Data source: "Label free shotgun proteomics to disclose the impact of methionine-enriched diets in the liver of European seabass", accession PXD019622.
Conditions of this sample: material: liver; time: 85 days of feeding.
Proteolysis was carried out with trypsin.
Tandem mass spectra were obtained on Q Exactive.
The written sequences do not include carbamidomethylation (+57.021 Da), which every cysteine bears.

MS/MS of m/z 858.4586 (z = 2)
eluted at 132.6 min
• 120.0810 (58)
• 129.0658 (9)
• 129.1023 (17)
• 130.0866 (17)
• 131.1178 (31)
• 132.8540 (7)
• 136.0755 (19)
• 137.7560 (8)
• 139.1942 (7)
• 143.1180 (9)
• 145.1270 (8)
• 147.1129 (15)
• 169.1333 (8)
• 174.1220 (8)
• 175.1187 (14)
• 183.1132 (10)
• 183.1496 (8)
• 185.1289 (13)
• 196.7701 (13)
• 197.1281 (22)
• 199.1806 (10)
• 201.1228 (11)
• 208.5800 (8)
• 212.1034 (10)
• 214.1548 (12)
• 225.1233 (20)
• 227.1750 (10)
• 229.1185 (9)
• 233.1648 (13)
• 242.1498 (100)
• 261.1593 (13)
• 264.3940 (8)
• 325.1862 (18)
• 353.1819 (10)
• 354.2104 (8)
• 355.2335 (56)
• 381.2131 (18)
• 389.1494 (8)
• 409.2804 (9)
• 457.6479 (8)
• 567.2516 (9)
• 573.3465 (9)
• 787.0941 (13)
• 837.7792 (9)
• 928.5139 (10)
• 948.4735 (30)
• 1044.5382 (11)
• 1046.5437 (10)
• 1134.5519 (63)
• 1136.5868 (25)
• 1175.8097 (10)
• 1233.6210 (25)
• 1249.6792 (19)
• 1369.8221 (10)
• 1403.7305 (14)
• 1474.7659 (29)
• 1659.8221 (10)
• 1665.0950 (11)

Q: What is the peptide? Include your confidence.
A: LQAGLVWTNCWLVR (prob. 99%)

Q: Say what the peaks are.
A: 242.1498 b2 | 1134.5519 y8 | 948.4735 y7 | 1474.7659 y12 | 1233.6210 y9 | 225.1233 b2-17 | 175.1187 y1 | 1403.7305 y11 | 214.1548 a2 | 353.1819 b4-17 | 573.3465 y4

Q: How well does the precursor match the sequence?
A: +2.9 ppm, based on a calculated m/z of 858.4561.

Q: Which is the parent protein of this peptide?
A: 2-aminomuconic semialdehyde dehydrogenase (aldh8a1, A0A8C4E694), residues 437 to 450.

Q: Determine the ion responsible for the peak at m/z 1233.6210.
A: m/z 1233.6210 = y9; the last 9 residues (VWTNCWLVR), charge 1+.